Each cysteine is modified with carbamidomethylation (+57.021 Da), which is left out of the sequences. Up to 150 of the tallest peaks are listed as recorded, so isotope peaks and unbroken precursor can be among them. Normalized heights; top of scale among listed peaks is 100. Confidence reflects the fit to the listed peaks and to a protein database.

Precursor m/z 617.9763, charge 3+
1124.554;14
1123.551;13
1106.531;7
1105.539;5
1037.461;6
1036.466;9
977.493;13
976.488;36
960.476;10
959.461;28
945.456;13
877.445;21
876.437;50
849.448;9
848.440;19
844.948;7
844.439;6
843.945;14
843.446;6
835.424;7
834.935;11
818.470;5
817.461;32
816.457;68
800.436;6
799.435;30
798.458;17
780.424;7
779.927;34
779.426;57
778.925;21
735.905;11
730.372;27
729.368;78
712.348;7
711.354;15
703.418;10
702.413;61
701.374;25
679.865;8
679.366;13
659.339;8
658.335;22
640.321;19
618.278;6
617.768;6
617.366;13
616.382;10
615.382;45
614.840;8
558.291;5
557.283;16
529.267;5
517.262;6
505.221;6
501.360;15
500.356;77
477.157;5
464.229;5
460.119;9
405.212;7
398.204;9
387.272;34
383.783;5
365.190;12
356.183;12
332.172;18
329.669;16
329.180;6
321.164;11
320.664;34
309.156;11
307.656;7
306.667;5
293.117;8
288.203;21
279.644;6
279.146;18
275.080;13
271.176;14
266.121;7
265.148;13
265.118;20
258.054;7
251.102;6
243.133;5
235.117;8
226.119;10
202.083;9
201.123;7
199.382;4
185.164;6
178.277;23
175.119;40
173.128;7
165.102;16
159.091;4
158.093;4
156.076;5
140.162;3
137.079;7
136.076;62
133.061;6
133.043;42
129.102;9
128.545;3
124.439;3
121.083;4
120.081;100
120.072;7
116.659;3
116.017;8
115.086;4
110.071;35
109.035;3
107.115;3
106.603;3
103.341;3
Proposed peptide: PPHPQTAFCNSDLVIR
Probability: 0.99
Modifications: only the fixed ones; Molecular formula: C81H126N24O24S; Mass error: -1.4 ppm; Share of listed intensity explained: 67%; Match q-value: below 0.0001; Source protein: Metalloproteinase inhibitor 1 (TIMP1, P01033); Taxon: Homo sapiens; Measured neutral mass: 1850.907 Da; Residues the ladder does not order: P1-H3
Fragment matches:
imm H: 110.071
imm F: 120.081
imm F M+1: 121.083
imm C(cam): 133.043
y1-NH3: 158.093
y1: 175.119
int(NS): 202.083
int(PQ): 226.119
int(PH): 235.117
y2-NH3: 271.176
int(CN): 275.080
b5++: 279.146
y2: 288.203
b6-H2O++: 320.664
b6-H2O++ M+1: 321.164
b6++: 329.669
b3: 332.172
b7-H2O++: 356.183
b7++: 365.190
y3: 387.272
int(PQTA): 398.204
y4: 500.356
y4 M+1: 501.360
b5: 557.283
b5 M+1: 558.291
y5: 615.382
y5 M+1: 616.382
b6-H2O: 640.321
b6: 658.335
b6 M+1: 659.339
a7: 701.374
y6: 702.413
y6 M+1: 703.418
b7-H2O: 711.354
y12++: 712.348
b7: 729.368
b7 M+1: 730.372
y7-NH3: 799.435
y7-NH3 M+1: 800.436
y7: 816.457
y7 M+1: 817.461
y7 M+2: 818.470
a8: 848.440
a8 M+1: 849.448
b8: 876.437
b8 M+1: 877.445
y8-NH3: 959.461
y8: 976.488
y8 M+1: 977.493
b9: 1036.466
b9 M+1: 1037.461
y9-H2O: 1105.539
y9-NH3: 1106.531
y9: 1123.551
y9 M+1: 1124.554

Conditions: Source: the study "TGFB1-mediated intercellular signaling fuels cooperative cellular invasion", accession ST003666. Sample species: Homo sapiens. The study asks how leader and follower cell subpopulations, isolated from a collectively invading cancer cell population by image-guided selection (SaGA), communicate during cooperative invasion. Conditioned media from the two subpopulations were compared by label-free proteomics to define differences in their secreted proteins. Conditioned media from leader and follower cultures; label-free LC-MS/MS proteomics on Orbitrap Fusion Lumos, searched against human UniProtKB/Swiss-Prot. Conditions of this sample: material: conditioned medium; strain: follower subpopulation. Protease for the digest: trypsin. MS/MS on Thermo Orbitrap Fusion Lumos Tribrid, fragmentation by HCD.